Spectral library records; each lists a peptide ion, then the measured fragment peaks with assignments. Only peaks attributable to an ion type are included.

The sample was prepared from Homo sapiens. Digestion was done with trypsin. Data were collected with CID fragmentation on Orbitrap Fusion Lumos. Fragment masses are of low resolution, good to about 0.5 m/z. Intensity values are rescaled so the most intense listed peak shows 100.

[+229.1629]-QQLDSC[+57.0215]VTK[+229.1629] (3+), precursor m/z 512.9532
(288.7 4) (y3++)
(357.7 5) (b4++)
(359.7 2) (y4-H2O++)
(368.7 5) (y4++)
(376.3 28) (y1)
(377.3 1) (y1 13C)
(403.2 2) (y5-H2O++)
(412.2 6) (y5++)
(472.3 21) (b6-H2O++)
(477.3 100) (y2)
(478.3 6) (y2 13C)
(481.2 10) (b6++)
(506.9 20) (precursor-H2O+++)
(521.8 5) (b7-H2O++)
(530.7 31) (b7++)
(572.3 6) (b8-H2O++)
(576.4 18) (y3)
(577.3 1) (y3 13C)
(581.4 40) (b8++ or b3-H2O)
(599.3 3) (b3)
(714.4 7) (b4)
(715.4 1) (b4 13C)
(801.4 4) (b5)
(961.5 10) (b6)
(962.5 2) (b6 13C)
Certainty: very high, 99%

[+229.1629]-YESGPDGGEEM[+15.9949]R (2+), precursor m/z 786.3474
(522.3 15) (b2)
(609.3 7) (b3)
(694.3 63) (y6)
(745.5 18) (b5-H2O)
(777.5 16) (precursor-H2O++)
(878.4 100) (b6)
(1121.5 13) (b9)
(1250.5 26) (b10)
Certainty: very high, 99%

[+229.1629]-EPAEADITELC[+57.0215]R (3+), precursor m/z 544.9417
(175.1 4) (y1)
(335.2 23) (y2)
(339.8 10) (y5++)
(396.3 8) (y6++)
(421.8 21) (b6++)
(448.2 46) (y3)
(449.4 6) (y3 13C)
(453.9 5) (y7++)
(478.3 80) (b7++)
(489.3 10) (y8++)
(519.8 30) (b8-H2O++)
(527.3 11) (b3)
(528.8 80) (b8++)
(539.0 22) (precursor-H2O+++)
(577.3 48) (y4)
(578.3 6) (y4 13C)
(584.4 58) (b9-H2O++)
(593.4 15) (b9++)
(649.9 42) (b10++)
(656.3 19) (b4)
(657.3 3) (b4 13C)
(678.3 100) (y5)
(679.3 15) (y5 13C)
(727.4 6) (b5)
(729.8 11) (b11++)
(791.4 6) (y6)
(842.4 59) (b6)
(843.4 9) (b6 13C)
(906.4 5) (y7)
(955.5 9) (b7)
Certainty: very high, 99%

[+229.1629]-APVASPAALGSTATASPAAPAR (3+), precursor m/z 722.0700
(301.3 2) (b1)
(343.3 29) (y3)
(414.3 8) (y4)
(447.8 9) (b8++ or y10-H2O++)
(497.4 3) (b3)
(498.3 1) (b3 13C)
(504.4 10) (b9++)
(532.9 18) (b10++)
(567.4 3) (b11-H2O++)
(568.4 4) (b4)
(576.5 8) (b11++)
(582.4 70) (y6)
(583.4 8) (y6 13C)
(618.0 21) (b12-H2O++)
(653.5 66) (b13-H2O++)
(655.4 6) (b5)
(662.5 12) (b13++ or y15-H2O++)
(669.4 57) (y7)
(670.4 7) (y7 13C)
(704.1 24) (b14-H2O++)
(713.1 13) (b14++)
(739.6 96) (b15-H2O++)
(740.5 14) (y8)
(741.4 3) (y8 13C)
(748.5 13) (b15++)
(783.1 12) (b16-H2O++)
(792.1 100) (b16++)
(841.5 21) (y9)
(842.5 3) (y9 13C)
(876.1 12) (b18++)
(894.5 12) (b8 or y10-H2O)
(911.7 74) (b19++)
(1007.6 8) (b9)
(1008.6 1) (b9 13C)
(1064.6 3) (b10)
(1495.8 2) (b15)
(1582.8 3) (b16)
Certainty: very high, 99%

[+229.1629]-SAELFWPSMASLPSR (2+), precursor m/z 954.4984
(317.2 4) (b1)
(342.2 5) (y3-NH3)
(359.2 7) (y3)
(388.1 9) (b2)
(489.3 9) (a3)
(517.3 52) (b3)
(559.4 5) (y5)
(630.3 54) (y6 or b4)
(749.5 16) (a5)
(777.5 100) (b5)
(848.5 6) (y8)
(935.5 24) (a6)
(963.5 26) (b6)
(1131.5 76) (y10)
(1132.5 7) (y10 13C)
(1278.6 75) (y11)
(1349.6 8) (b10)
(1391.7 43) (y12)
(1418.6 4) (b11-H2O)
(1436.6 8) (b11)
(1520.7 19) (y13)
(1531.7 12) (b12-H2O)
(1549.8 13) (b12)
(1591.7 14) (y14)
Certainty: very high, 99%